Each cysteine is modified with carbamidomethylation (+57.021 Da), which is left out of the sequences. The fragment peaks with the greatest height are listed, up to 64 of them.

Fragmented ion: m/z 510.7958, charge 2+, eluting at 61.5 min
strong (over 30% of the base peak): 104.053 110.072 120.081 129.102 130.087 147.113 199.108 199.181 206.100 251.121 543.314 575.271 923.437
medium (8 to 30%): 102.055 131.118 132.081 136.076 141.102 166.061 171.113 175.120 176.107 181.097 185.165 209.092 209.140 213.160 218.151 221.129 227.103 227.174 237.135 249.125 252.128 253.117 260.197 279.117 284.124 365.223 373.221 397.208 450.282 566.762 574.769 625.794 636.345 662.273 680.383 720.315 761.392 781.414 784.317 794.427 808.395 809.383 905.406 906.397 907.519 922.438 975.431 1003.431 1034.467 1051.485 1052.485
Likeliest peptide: ILNHPGEIK
Conf.: firm
Other possibilities: nothing close
Mods: none; Molecular formula: C46H77N13O13; Monoisotopic mass: 1019.5764 Da; Mass error: +0.7 ppm; Share of listed intensity explained: 31%; Backbone bonds with an ion: 5 of 8; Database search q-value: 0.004; Precursor neutral mass: 1019.577 Da; Stretches of unproven order: P5-E7
Annotation:
147.113,y1
260.197,y2
543.314,y5
680.383,y6
794.427,y7
227.174,b2
761.392,b7
129.102,y1-H2O
130.087,y1-NH3
199.181,a2
284.124,internal-PGE
397.208,internal-PGEI
102.055,immonium E
110.072,immonium H

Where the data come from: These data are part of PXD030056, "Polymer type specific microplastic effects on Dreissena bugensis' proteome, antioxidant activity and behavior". The sample was sourced from Dreissena rostriformis bugensis. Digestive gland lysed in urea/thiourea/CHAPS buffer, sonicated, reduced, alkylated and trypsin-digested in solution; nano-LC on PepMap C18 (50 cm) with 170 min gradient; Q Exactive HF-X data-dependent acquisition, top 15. Recorded for this sample: material: digestive gland. The digest was prepared with trypsin. The experiment used Q Exactive HF-X as its mass spectrometer.